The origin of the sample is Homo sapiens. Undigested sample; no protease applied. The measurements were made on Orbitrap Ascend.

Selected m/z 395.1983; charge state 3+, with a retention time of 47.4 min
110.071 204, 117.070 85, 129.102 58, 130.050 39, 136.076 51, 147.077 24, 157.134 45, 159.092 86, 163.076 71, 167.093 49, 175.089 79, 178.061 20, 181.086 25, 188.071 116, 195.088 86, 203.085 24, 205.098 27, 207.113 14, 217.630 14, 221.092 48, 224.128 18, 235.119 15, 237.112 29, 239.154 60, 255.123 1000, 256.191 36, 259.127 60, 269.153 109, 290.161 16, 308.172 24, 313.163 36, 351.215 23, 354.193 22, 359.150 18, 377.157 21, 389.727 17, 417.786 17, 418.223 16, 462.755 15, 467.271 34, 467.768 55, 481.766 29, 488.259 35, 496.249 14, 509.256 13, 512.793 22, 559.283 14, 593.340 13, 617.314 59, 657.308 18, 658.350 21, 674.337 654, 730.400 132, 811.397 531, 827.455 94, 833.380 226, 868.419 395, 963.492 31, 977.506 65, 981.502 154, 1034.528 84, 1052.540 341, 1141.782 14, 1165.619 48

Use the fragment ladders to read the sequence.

The precursor at m/z 395.1983 with charge 3+ has a neutral mass of 1182.573 Da.

y series, reading in from the C-terminus, initial value water plus a proton (19.018):
y1 205.098: +186.080 = W
y3 418.223: +213.125 = a gap that fits G + R, or N + V (order open)
y5 617.314: +199.091 = a gap that fits A + Q (order open)
y6 674.337: +57.023 = G
y7 811.397: +137.060 = H
y8 868.419: +57.022 = G
y9 981.502: +113.083 = L/I
y10 1052.540: +71.038 = A
From the last y ion up to MH+: 131.04 = M

Partial sequence: MALGHG<199.091><213.125>W. Leu and Ile weigh the same, so both are written L.

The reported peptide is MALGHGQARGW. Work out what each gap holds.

- QA: calculated 199.096, observed 199.091
- RG: calculated 213.123, observed 213.125
Peptide mass: 1182.572 Da (calculated).

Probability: 0.99
What each peak is: 205.098 y1 +W | 418.223 y3 +RG | 617.314 y5 +QA | 674.337 y6 +G | 811.397 y7 +H | 868.419 y8 +G | 981.502 y9 +L | 1052.540 y10 +A | 203.085 b2 +MA | 657.308 y6-NH3 | 175.089 a2 | 167.093 GH-CO internal | 195.088 GH internal | 308.172 LGH internal | 110.071 imm(H) | 159.092 imm(W)